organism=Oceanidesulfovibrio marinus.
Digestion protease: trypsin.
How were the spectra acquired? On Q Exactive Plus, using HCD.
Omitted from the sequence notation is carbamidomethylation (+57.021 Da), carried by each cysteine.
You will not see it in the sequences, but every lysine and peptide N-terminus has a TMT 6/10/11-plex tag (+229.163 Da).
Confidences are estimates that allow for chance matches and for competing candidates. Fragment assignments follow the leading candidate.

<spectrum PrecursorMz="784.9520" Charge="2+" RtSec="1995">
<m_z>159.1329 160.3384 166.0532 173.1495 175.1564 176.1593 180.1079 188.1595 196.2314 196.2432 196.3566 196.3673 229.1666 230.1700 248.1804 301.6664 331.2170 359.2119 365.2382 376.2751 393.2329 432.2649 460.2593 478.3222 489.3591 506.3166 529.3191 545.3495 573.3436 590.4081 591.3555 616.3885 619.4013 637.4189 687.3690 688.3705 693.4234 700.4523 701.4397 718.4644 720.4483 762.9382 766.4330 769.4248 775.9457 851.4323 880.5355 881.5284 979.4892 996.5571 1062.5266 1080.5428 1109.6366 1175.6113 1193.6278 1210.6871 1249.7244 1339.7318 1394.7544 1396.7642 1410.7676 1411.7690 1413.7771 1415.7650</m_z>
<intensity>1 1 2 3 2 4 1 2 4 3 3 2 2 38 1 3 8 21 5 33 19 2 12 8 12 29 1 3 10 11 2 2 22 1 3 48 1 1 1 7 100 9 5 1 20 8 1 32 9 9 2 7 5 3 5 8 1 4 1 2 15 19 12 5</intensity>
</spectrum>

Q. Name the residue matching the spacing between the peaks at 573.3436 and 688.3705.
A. Between the peaks lies a gap of 115.0269, matching aspartate (D), for which the residue mass is 115.0269.

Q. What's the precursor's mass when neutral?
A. 1567.889 Da; that is (m/z − 1.00728) times 2.

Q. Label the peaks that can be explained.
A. y1 (376.2751); y2 (489.3591); y3 (590.4081); y4 (718.4644); y5 (881.5284); y6 (996.5571); y7 (1109.6366); y8 (1210.6871); b1 (359.2119); b2 (460.2593); b3 (573.3436); b4 (688.3705); b5 (851.4323); b6 (979.4892); b7 (1080.5428); b8 (1193.6278); y4-H2O (700.4523); y4-NH3 (701.4397); b7-H2O (1062.5266); b8-H2O (1175.6113); a1 (331.2170); a2 (432.2649); a3 (545.3495); prec-H2O 2+ (775.9457); tag ion (230.1700)

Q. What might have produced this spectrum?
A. ETLDYQTLK
Assignment confidence: 99%

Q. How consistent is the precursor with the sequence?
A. m/z calculated: 784.9504. Resulting error: +2.0 ppm.

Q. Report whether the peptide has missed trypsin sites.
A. No missed sites.